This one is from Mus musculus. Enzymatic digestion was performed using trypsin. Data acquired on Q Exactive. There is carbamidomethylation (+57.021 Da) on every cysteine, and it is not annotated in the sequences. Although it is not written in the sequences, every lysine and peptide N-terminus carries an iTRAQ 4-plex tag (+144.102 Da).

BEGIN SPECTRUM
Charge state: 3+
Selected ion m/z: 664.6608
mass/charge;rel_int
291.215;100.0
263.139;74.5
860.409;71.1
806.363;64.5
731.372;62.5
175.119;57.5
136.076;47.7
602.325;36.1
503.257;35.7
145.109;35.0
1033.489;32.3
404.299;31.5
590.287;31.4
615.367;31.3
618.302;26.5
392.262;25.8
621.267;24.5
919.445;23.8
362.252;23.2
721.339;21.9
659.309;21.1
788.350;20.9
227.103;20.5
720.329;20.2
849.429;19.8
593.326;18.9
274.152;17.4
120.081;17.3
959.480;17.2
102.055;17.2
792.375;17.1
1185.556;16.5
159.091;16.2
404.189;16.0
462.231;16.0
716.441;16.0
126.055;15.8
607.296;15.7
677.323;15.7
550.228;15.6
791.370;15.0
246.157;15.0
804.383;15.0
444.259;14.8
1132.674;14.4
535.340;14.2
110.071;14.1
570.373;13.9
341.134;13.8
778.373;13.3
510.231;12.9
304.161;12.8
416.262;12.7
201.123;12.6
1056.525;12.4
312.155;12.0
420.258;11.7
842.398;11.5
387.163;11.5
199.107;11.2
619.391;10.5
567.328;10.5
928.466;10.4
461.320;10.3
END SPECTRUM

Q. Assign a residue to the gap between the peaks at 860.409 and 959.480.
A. The two peaks differ by 99.071; this matches valine (V), residue mass 99.068.

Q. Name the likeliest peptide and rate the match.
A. WMQSELNVEEVVNDR
How sure: 99%
Competing matches: none

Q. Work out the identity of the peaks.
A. [(175.119, "y1"), (404.189, "y3"), (503.257, "y4"), (602.325, "y5"), (731.372, "y6"), (860.409, "y7"), (959.480, "y8"), (462.231, "b2"), (590.287, "b3"), (677.323, "b4"), (806.363, "b5"), (919.445, "b6"), (1033.489, "b7"), (387.163, "y3-NH3"), (842.398, "y7-H2O"), (659.309, "b4-H2O"), (788.350, "b5-H2O"), (778.373, "a5"), (102.055, "imm. E"), (159.091, "imm. W"), (145.109, "intact tag")]